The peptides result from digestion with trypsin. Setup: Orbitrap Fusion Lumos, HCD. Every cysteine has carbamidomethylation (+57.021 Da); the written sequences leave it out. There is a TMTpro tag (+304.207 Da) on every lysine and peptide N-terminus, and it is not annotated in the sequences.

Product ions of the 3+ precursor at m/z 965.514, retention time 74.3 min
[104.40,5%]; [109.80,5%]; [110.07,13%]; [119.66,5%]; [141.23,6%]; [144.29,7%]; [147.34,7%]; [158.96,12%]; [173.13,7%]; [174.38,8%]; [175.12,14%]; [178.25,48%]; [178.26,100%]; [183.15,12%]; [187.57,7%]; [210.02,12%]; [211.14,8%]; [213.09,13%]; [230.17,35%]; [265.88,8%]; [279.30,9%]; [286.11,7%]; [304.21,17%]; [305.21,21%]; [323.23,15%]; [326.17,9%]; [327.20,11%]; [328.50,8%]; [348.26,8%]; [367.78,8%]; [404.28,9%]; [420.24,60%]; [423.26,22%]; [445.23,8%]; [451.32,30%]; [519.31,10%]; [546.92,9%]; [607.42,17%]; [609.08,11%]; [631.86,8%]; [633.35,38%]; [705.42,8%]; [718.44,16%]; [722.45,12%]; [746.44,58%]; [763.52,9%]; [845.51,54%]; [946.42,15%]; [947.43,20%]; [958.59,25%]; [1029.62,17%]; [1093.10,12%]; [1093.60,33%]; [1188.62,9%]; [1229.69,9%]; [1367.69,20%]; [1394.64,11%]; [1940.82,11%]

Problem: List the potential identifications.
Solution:
* DVGGIVLANACGPCIGQWDRK [near certain, 99%]

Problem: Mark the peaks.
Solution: y1 = 451.32, y2 = 607.42, y2^2 = 304.21, y3 = 722.45, y6 = 1093.60, y19^2 = 1188.62, b1 = 420.24, b2 = 519.31, b4 = 633.35, b5 = 746.44, b6 = 845.51, b7 = 958.59, b8 = 1029.62, y3-NH3 = 705.42, a5 = 718.44, VGGI internal = 327.20, intact tag = 305.21

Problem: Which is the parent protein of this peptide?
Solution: Aconitate hydratase, mitochondrial (Aco2, Q99KI0), residues 438 to 458.